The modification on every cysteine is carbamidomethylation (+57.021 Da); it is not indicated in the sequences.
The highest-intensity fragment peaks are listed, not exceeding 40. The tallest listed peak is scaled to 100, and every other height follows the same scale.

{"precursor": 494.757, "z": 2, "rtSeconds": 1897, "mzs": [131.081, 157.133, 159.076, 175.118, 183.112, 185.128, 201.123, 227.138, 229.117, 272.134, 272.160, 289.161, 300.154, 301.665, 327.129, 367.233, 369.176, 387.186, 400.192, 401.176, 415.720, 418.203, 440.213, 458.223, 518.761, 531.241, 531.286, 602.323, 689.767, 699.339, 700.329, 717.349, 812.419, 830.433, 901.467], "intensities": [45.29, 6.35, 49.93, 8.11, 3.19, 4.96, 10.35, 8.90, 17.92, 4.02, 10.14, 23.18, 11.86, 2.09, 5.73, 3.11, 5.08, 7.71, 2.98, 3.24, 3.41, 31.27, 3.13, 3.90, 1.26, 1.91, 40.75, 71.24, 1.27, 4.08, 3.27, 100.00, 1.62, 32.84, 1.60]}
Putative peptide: SALDALENR
Confidence in the match: 99%
Modified residues: none; Elemental formula: C40H69N13O16; Bonds covered: 8 of 8; From protein: Fatty acid synthase (MSMEI_4637, I7GCU8); Protein positions: 2311-2319; Organism: Mycolicibacterium smegmatis; Neutral mass: 987.499 Da
Interpreted peaks: 131.081 a2; 157.133 internal-AL-CO; 159.076 b2; 175.118 y1; 185.128 internal-AL; 201.123 internal-LD-CO; 229.117 internal-LD; 272.134 y2-NH3; 272.160 b3; 289.161 y2; 300.154 internal-ALD; 301.665 y5++; 369.176 b4-H2O; 387.186 b4; 400.192 y3-H2O; 401.176 y3-NH3; 415.720 y7++; 418.203 y3; 440.213 b5-H2O; 458.223 b5; 531.286 y4; 602.323 y5; 699.339 y6-H2O; 700.329 y6-NH3; 717.349 y6; 812.419 y7-H2O; 830.433 y7; 901.467 y8

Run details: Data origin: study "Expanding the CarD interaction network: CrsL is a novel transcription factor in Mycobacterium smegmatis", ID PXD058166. Species: Mycolicibacterium smegmatis. Experimental condition: material: cells; genotype: ApeB-FLAG; treatment: anhydrotetracycline induction; dose: 10 ng/mL anhydrotetracycline; time: exponential phase (6 h); medium: Middlebrook 7H9 with 0.2% glycerol and 0.05% Tween 80; extract: anti-FLAG immunoprecipitation eluate. The digestion used trypsin. The instrument was Orbitrap Fusion Lumos, and the fragmentation method was HCD.